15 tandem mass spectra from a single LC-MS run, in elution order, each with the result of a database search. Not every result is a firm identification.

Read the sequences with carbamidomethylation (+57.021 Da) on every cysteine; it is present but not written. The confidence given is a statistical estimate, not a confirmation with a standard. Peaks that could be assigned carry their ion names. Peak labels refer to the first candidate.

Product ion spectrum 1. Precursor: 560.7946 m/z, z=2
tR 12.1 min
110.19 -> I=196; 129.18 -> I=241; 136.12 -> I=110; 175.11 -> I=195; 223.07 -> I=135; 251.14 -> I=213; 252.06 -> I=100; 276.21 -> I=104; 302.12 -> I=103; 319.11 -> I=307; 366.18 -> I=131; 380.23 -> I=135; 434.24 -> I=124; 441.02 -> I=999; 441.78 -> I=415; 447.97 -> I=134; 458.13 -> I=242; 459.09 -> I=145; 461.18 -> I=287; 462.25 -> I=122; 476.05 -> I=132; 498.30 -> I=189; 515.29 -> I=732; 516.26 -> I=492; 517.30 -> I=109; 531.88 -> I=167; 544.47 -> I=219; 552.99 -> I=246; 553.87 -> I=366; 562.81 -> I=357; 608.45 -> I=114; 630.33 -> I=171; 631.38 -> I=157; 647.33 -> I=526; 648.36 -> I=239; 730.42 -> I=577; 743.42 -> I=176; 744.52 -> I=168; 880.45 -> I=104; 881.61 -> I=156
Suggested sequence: unidentified

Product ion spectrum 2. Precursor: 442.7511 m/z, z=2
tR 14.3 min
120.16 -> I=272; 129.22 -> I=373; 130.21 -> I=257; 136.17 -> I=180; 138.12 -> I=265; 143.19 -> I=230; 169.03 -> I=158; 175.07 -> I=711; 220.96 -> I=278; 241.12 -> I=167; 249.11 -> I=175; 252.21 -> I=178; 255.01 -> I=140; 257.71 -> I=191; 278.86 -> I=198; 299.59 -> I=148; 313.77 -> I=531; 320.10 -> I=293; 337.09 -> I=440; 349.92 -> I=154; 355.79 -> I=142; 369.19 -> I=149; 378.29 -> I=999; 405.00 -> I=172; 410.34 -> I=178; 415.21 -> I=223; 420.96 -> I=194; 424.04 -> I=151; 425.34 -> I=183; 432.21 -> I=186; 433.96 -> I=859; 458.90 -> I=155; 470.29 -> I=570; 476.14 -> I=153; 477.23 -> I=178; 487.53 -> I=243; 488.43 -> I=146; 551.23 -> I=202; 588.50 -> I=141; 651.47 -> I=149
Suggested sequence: unassigned

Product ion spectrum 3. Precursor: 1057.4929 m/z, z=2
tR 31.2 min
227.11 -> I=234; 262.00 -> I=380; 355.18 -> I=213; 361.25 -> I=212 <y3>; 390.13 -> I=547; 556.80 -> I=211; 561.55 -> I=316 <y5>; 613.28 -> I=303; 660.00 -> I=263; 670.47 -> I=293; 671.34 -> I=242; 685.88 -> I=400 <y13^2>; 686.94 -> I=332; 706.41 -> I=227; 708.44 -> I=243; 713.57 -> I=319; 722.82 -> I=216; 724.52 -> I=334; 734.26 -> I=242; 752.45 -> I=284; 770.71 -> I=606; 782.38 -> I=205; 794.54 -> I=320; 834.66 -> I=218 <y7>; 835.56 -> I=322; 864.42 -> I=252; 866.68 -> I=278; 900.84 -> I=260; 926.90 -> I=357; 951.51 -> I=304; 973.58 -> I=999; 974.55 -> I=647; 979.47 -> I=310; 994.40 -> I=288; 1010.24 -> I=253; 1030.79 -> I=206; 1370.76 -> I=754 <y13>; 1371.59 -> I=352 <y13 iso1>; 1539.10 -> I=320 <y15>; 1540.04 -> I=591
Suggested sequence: SVTCQPAPGSSAHICTVEGR 0.90
Theoretical neutral mass: 2112.9681 Da
Explained intensity: 19%

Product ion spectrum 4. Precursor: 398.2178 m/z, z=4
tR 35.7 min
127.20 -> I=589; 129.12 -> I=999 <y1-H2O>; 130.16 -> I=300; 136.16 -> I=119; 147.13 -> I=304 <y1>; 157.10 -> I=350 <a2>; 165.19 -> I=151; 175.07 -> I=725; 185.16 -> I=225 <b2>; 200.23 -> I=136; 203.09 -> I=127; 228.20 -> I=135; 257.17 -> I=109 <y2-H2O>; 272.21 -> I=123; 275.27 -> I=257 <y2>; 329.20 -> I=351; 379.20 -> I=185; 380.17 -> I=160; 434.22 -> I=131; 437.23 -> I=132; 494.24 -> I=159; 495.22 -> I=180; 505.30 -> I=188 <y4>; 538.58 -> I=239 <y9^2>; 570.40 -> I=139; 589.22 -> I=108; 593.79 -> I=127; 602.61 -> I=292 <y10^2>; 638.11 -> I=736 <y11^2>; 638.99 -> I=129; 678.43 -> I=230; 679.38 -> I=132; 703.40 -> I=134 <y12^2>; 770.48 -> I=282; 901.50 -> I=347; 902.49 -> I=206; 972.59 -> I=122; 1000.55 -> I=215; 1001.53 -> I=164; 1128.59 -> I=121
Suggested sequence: LAMAQIRDADMVKK 0.95
Theoretical neutral mass: 1588.8429 Da
Explained intensity: 39%
Protein match: Large ribosomal subunit protein bL17 (rplQ, A9W4R4)
Location: 65-78

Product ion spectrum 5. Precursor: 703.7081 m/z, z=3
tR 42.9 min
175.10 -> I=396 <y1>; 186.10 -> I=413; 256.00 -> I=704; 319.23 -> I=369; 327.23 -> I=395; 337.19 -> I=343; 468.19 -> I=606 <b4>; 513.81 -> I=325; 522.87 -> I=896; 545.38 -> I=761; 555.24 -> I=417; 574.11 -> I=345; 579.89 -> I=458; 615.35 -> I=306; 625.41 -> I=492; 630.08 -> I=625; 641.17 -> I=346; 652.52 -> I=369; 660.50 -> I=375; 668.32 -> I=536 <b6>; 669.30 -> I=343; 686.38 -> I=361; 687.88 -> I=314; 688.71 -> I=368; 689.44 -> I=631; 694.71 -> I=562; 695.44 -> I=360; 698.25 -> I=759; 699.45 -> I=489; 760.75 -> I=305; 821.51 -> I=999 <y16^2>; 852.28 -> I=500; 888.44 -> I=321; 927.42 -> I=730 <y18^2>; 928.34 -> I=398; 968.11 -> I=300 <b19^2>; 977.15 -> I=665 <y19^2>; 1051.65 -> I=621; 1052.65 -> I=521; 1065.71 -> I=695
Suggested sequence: RVPDTVPGGADETEVAALRR 0.90
Theoretical neutral mass: 2108.0974 Da
Explained intensity: 21%
Protein match: Chemotaxis protein CheA (KEC54_15890, A0AAX3W9I9)
Location: 212-231

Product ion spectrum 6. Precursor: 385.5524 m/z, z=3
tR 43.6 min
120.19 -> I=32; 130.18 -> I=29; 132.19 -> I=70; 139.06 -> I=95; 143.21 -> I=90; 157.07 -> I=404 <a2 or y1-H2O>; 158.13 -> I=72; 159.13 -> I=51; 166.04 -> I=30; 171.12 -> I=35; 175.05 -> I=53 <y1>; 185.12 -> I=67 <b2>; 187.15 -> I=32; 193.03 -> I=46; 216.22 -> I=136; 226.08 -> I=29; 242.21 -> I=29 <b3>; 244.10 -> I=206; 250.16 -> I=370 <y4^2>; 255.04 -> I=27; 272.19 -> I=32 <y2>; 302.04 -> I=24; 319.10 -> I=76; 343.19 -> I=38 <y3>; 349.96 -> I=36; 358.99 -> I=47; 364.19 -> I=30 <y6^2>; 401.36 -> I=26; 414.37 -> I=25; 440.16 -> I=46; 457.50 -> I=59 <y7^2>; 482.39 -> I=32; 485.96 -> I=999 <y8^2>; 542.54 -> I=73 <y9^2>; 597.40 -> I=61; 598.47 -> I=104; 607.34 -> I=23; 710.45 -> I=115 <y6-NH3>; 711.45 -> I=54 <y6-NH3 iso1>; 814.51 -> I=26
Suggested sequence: AIGWLDRAPR 0.99
Theoretical neutral mass: 1153.6356 Da
Explained intensity: 61%
Protein match: DEAD-box ATP-dependent RNA helicase RhpA (Mchl_2794, B7KPP7)
Location: 500-509

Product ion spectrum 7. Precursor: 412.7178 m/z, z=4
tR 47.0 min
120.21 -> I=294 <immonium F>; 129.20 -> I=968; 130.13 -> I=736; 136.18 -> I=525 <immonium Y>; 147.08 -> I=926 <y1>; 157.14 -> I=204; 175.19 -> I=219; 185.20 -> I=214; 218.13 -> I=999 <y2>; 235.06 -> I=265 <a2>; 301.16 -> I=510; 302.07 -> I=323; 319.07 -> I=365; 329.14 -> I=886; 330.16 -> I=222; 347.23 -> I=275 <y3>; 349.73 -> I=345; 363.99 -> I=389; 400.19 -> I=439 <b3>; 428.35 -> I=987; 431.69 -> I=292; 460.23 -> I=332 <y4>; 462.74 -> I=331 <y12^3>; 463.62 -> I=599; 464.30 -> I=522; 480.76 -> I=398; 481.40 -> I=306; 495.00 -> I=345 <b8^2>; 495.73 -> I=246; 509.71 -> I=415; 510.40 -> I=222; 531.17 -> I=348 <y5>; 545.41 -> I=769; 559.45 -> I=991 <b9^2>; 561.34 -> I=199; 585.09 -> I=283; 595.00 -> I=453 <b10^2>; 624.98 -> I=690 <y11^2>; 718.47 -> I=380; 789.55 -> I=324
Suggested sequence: VYHLDRGFEALEAK 0.99
Theoretical neutral mass: 1646.8417 Da
Explained intensity: 39%
Protein match: UDP-N-acetylglucosamine 1-carboxyvinyltransferase (murA, A9W480)
Location: 403-416

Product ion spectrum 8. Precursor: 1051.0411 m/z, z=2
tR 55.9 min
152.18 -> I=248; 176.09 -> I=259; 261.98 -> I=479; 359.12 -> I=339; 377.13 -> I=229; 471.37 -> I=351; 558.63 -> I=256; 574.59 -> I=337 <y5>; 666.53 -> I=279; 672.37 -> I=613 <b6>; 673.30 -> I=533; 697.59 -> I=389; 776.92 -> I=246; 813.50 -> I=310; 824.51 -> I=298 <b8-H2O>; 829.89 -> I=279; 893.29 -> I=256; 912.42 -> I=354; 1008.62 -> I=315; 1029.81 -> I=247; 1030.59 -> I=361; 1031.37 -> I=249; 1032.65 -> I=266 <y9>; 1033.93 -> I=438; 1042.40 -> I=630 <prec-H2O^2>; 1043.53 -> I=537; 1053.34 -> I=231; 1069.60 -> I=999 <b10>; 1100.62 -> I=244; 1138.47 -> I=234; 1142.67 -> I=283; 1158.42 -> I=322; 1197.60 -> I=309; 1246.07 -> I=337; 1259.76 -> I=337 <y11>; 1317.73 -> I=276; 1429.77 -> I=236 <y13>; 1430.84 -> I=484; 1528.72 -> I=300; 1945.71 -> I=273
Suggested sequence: AIRESDLGLNPMTEGQTIR 0.60

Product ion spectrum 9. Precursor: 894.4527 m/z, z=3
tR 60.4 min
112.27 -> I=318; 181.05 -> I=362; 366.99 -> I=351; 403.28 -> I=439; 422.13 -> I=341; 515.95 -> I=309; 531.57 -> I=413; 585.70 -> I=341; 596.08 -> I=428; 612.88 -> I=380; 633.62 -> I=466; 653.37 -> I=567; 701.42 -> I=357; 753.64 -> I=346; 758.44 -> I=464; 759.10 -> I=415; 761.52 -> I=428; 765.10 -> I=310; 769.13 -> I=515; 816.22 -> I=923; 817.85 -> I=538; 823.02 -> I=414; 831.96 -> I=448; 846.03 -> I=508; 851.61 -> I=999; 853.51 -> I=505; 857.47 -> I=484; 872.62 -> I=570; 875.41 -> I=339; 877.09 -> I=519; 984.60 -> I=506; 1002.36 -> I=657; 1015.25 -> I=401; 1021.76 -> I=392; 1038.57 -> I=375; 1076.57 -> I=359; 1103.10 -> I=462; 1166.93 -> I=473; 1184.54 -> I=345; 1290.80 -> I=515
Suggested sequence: unidentified

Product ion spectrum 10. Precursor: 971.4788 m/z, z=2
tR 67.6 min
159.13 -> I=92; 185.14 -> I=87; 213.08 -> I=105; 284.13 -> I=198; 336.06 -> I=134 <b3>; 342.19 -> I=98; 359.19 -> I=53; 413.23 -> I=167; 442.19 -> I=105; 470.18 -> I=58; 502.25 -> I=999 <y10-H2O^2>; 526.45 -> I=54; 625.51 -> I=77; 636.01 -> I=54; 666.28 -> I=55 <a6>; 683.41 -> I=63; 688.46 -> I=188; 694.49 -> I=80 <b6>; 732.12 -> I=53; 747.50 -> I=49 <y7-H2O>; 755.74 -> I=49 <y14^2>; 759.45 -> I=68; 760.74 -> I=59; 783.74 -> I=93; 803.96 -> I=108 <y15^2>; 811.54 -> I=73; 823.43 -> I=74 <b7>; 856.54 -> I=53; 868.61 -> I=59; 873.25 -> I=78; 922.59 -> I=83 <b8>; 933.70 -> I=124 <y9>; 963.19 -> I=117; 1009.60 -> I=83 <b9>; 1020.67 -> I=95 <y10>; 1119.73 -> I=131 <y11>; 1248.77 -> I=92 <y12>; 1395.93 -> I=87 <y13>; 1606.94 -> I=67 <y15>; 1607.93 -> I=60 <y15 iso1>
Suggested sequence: (pyro)-QSHPNFEVSPAVSAYVAR 0.90
Theoretical neutral mass: 1940.9381 Da
Explained intensity: 54%
Protein match: Chromosomal replication initiator protein DnaA (dnaA, A0AAX3WHE8)
Location: 343-360

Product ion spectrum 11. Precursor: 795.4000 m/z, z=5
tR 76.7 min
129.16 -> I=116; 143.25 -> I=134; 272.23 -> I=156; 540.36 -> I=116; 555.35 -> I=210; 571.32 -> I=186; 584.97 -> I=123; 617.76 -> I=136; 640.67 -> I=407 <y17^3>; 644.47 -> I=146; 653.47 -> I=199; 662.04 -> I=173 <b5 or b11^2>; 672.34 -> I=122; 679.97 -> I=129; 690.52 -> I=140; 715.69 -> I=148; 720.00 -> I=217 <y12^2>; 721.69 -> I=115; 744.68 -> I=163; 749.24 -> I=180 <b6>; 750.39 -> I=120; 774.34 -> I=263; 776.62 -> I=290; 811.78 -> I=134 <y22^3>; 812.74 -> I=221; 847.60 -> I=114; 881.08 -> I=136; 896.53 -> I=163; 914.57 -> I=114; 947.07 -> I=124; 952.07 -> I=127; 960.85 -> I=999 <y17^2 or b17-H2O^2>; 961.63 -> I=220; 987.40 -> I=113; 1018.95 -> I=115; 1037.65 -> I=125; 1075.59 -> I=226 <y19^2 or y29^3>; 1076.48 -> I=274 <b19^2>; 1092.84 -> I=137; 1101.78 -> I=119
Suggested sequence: M(ox)YIHTSFPNNTFALGLDDPGTILWQDKPKQNPAAR 0.90
Theoretical neutral mass: 3971.9629 Da
Explained intensity: 35%
Protein match: Methanol dehydrogenase, alpha subunit (mxaF, A0A1P8QPB7)
Location: 92-126

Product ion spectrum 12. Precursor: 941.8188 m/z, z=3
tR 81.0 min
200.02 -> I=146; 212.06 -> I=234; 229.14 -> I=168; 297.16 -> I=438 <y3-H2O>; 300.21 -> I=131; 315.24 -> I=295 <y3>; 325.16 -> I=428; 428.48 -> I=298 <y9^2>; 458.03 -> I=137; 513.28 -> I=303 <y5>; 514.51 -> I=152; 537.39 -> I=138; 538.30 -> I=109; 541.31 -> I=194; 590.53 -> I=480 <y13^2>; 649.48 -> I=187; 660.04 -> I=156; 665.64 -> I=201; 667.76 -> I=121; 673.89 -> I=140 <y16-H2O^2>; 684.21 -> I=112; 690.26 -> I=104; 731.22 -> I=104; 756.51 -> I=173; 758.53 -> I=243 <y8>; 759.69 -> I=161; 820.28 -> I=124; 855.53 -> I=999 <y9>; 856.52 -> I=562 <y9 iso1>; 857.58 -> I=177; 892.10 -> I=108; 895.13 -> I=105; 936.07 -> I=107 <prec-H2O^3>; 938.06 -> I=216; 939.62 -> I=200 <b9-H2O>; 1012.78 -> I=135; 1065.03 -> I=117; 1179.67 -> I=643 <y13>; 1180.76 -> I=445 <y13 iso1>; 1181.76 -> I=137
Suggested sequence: LLNM(ox)LTLAAASDQTGGAPGGLPGGMPTPAK 0.60

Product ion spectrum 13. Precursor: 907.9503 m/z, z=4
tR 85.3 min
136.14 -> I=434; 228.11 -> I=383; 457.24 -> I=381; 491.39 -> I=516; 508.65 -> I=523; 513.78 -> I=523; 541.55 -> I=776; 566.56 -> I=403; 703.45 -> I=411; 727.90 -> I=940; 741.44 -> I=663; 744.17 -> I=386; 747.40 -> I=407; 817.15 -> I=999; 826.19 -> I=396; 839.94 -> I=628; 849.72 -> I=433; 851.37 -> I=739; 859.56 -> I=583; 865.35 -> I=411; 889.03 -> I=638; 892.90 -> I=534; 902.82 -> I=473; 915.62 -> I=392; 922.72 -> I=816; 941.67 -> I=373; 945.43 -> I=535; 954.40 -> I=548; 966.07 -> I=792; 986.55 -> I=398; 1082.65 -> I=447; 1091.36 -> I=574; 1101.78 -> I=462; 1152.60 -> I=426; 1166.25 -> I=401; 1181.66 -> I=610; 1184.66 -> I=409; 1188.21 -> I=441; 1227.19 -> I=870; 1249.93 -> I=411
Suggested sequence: unassigned

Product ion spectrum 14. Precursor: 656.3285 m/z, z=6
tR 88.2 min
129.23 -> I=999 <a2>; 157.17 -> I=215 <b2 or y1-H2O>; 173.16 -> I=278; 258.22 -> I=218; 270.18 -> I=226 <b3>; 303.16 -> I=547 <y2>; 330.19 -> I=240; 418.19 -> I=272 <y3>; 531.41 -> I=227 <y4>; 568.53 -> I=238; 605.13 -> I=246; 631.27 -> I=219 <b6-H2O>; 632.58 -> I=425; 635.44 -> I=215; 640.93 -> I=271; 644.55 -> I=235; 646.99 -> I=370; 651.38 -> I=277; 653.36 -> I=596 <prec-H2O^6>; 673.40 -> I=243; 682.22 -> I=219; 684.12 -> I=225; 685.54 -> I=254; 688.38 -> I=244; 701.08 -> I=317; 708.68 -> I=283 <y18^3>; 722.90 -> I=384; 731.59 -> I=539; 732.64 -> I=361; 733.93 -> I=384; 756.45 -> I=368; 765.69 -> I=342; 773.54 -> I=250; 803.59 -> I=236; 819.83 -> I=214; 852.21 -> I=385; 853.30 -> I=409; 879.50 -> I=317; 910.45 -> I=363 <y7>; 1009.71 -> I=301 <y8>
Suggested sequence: GVIIEHQMVEGANHFFDGRVDELTQTVDTYLDKR 0.90
Theoretical neutral mass: 3931.9163 Da
Explained intensity: 33%
Protein match: Alpha/beta hydrolase (BK022_24635, A0A1S1NVF0)
Location: 177-210

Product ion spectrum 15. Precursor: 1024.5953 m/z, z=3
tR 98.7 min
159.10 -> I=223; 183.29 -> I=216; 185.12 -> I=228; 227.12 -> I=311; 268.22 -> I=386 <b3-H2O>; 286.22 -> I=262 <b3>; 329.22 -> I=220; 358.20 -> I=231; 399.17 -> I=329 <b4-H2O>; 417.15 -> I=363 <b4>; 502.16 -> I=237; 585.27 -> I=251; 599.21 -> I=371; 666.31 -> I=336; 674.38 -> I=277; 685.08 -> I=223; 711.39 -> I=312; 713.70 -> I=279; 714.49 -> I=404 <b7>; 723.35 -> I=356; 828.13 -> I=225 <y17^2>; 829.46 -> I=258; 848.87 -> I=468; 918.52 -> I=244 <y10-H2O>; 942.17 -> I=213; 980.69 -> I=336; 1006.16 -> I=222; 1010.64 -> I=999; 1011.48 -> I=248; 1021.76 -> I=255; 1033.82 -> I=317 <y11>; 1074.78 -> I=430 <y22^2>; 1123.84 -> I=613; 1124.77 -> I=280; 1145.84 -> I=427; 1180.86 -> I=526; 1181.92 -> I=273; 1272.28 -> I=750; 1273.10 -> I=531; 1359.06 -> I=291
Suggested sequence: ITAMLPSLPEPPGIPSLPVKPAAGPVVPLGR 0.60

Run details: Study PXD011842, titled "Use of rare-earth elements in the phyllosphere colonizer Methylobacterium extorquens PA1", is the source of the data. Derived from Methylorubrum extorquens PA1. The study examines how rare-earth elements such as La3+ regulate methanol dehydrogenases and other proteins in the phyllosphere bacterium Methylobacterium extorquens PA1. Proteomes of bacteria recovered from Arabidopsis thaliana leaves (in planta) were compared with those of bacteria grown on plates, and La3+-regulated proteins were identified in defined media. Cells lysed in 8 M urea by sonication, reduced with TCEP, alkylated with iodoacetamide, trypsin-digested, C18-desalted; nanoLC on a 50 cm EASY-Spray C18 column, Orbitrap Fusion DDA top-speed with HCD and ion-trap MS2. Conditions of this sample: strain: PA1; material: bacterial cells. Enzyme: trypsin. The mass spectrometer used was Orbitrap Fusion, with HCD as the fragmentation method. Fragments were measured at unit resolution, so match them within 0.5 m/z.